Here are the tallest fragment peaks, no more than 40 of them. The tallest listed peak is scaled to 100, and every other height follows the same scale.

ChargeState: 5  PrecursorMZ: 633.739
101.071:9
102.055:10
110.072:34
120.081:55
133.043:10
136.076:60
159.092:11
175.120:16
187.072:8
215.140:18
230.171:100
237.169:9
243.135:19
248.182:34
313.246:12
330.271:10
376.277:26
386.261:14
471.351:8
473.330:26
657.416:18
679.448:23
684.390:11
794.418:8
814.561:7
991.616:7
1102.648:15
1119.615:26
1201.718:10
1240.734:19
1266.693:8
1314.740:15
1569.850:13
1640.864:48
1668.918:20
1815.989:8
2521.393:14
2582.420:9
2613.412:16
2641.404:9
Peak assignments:
  175.120 y1+ +R
  794.418 y7+
  1314.740 y9+ +K[TMT6plex]Y
  1640.864 y12+ +PND
  243.135 b2+ +IE
  215.140 a2+
  657.416 internal GELK[TMT6plex]
  684.390 internal K[TMT6plex]YY
  101.071 immonium Q
  102.055 immonium E
  120.081 immonium F
  136.076 immonium Y
  230.171 whole tag
Peptide: IEYDTFGELK[TMT6plex]VPNDK[TMT6plex]YYGAQTVR (toss-up)

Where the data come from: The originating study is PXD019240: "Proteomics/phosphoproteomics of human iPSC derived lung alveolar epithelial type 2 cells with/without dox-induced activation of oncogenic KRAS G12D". The sample was sourced from Homo sapiens. Recorded for this sample: strain: iPSC line with NKX2-1 GFP and SFTPC tdTomato reporters; material: iPSC-derived alveolar epithelial type 2 cells; genotype: doxycycline-inducible KRAS G12D in AAVS1; extract: whole proteome; tmt mix: doxycycline vs vehicle. Proteins were proteolysed with trypsin. The peptides were measured on Q Exactive HF-X. Multiply charged fragments may be listed at their singly charged m/z, since the data were charge-deconvoluted.